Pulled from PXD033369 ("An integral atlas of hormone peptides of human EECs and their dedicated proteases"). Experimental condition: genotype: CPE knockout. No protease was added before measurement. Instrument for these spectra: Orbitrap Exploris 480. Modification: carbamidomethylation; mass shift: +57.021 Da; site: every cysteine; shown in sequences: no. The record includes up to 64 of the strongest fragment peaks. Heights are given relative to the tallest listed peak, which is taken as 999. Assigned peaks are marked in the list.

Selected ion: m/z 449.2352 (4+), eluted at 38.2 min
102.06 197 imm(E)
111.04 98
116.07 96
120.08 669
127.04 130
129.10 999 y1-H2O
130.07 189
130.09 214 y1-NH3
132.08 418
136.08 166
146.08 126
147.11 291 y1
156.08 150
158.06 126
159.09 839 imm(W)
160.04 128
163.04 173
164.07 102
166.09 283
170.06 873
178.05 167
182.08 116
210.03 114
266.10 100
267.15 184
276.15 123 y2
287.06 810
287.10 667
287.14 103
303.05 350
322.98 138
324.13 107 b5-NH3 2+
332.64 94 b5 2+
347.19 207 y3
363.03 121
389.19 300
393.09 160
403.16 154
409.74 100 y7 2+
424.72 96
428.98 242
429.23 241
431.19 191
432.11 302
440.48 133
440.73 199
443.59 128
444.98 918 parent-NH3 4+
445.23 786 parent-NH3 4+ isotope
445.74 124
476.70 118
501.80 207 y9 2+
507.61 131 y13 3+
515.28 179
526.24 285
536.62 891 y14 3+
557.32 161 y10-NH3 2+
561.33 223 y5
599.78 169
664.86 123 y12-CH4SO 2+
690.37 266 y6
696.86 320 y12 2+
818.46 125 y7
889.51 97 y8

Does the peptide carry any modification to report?
Yes, it is modified: oxidation on M4.

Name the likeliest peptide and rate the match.
WSKM(+15.99)DQLAKELTAEK, very strong, 99%

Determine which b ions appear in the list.
b5.

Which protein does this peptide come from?
Chromogranin-A (CHGA, P10645), residues 342 to 356.

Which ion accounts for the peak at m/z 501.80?
You are looking at y9 2+ at m/z 501.80, which corresponds to the last 9 residues (LAKELTAEK), charge 2+.